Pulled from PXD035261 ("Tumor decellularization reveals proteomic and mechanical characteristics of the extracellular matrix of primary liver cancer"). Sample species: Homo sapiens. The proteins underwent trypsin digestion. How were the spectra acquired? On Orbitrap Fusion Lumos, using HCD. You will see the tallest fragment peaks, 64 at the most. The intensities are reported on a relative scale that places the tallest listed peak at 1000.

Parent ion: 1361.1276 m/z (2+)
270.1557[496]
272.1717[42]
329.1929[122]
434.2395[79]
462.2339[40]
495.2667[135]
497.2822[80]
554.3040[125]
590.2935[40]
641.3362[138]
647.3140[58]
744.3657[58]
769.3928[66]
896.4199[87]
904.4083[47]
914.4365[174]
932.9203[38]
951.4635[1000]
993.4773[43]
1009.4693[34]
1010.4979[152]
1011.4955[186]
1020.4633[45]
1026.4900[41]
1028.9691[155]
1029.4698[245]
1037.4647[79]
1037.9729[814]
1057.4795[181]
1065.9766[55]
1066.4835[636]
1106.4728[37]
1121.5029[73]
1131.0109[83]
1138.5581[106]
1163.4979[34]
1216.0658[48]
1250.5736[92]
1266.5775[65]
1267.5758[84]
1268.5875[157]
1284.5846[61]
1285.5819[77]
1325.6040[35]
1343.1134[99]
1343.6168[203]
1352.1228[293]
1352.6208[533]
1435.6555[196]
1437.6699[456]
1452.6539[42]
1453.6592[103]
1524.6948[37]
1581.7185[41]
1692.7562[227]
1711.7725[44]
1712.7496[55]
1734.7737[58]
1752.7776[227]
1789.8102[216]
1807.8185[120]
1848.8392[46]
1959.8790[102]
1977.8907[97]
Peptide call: GFSGLQGPP(ox)GP(ox)P(ox)GSP(ox)GEQGPSGASGPAGPR, leaning, 75%
Interpreted peaks:
  272.1717 y2
  329.1929 y3
  434.2395 a5
  462.2339 b5
  497.2822 y5
  554.3040 y6
  590.2935 b6
  641.3362 y7
  647.3140 b7
  744.3657 b8
  769.3928 y9
  896.4199 b10-H2O
  904.4083 y20++
  914.4365 b10
  932.9203 y21++
  993.4773 y12-NH3
  1009.4693 b11-H2O
  1010.4979 y12
  1011.4955 y12 isotope
  1028.9691 y23-H2O++
  1029.4698 y23-NH3++
  1037.9729 y23++
  1057.4795 y24-H2O++
  1066.4835 y24++
  1121.5029 y25-H2O++
  1138.5581 y13
  1250.5736 y14-NH3
  1266.5775 b14-H2O
  1267.5758 b14-H2O isotope
  1284.5846 b14
  1285.5819 b14 isotope
  1352.1228 parent-H2O++
  1352.6208 parent-NH3++
  1437.6699 y16
  1524.6948 y17
  1581.7185 y18
  1789.8102 y20-H2O
  1807.8185 y20
  1959.8790 y22-H2O
  1977.8907 y22